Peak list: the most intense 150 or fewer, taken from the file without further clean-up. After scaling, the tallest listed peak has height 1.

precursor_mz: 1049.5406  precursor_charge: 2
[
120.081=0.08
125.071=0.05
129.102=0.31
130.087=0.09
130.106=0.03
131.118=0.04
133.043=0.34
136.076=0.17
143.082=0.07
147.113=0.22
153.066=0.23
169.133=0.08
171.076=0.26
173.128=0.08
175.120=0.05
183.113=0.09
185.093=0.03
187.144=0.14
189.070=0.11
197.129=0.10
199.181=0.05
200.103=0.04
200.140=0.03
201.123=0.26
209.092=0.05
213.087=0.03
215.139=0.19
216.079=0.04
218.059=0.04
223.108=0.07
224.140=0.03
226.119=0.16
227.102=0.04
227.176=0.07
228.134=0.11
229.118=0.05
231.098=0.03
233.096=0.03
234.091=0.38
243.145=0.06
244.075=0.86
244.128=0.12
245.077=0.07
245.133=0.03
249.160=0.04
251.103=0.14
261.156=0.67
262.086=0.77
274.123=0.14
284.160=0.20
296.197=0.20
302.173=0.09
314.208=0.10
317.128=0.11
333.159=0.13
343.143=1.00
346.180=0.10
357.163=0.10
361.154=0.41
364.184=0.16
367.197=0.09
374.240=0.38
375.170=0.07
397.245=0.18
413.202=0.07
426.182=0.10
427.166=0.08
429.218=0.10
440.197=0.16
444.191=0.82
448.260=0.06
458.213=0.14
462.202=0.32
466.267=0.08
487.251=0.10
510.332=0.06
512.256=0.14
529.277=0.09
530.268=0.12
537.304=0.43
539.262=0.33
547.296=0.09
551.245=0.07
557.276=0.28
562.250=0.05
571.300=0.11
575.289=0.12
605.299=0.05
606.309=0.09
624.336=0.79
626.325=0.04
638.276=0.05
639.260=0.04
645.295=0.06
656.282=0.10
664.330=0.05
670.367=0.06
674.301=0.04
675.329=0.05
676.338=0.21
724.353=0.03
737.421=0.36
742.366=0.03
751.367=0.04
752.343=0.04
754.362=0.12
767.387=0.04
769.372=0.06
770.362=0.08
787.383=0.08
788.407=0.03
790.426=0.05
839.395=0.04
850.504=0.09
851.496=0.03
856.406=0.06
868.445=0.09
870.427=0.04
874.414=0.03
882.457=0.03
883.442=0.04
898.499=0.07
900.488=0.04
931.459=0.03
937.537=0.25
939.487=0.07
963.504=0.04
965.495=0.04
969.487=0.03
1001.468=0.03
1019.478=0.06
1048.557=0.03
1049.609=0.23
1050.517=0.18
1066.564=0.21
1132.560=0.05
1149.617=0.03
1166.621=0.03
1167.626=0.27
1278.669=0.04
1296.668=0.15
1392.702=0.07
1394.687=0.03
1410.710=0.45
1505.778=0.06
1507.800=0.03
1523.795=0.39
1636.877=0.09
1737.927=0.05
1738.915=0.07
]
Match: C[Carbamidomethyl]TVTLLNETESLLSYLNK
Probability correct: 99%
Precursor error: +0.1 ppm | Bond coverage: 15 of 17 | Neutral mass: 2097.067 Da | Order not fixed by the main ion series: C1-T2, T9-E10
Assigned peaks: 343.143 b3-18, 244.075 b2-18, 444.191 b4-18, 624.336 y5, 262.086 b2, 261.156 y2, 1410.710 y12, 537.304 y4, 361.154 b3, 1523.795 y13, 374.240 y3, 234.091 a2, 737.421 y6, 133.043 a1, 462.202 b4, 129.102 y1-18, 557.276 b5-18, 1167.626 y10, 201.123 int TV, 937.537 y8, 147.113 y1, 284.160 int TVT-18, 296.197 int VTL-18, 215.139 int TL, 136.076 immonium Y, 364.184 int LSY, 1296.668 y11, 187.144 int TL-28, 251.103 int SY, 333.159 a3, 244.128 y2-17, 575.289 b5, 228.134 int LN, 197.129 int TL-18, 314.208 int VTL, 346.180 int LSY-18, 183.113 int TV-18, 547.296 a5, 130.087 y1-17, 302.173 int TVT, 850.504 y7, 1636.877 y14, 173.128 int TV-28, 1738.915 y15 M+1, 245.077 b2-18 M+1, 223.108 int SY-28, 227.176 int LL, 1392.702 y12-18, 1505.778 y13-18, 243.145 y2-18, 1737.927 y15, 199.181 int LL-28, 1278.669 y11-18, 213.087 int ET-18, 851.496 y7 M+1, 200.140 int LN-28, 130.106 y1-18 M+1, 231.098 int ET, 1149.617 y10-18, 233.096 int SY-18, 931.459 b8, 245.133 y2-17 M+1

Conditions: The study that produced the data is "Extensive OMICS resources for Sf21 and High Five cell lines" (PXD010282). Species in the dataset: Spodoptera frugiperda and Trichoplusia ni. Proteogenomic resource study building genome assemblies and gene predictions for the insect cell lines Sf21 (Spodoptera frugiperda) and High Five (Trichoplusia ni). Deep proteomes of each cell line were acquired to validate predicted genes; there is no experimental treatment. Recorded for this sample: strain: Sf21; material: cells; extract: tryptic peptides, high pH reversed-phase prefractionated; method: MaxQuant Andromeda peak list, HCD FTMS. Proteolysis was carried out with trypsin. Fragment m/z values are singly charged equivalents where a charge could be assigned, and as recorded otherwise.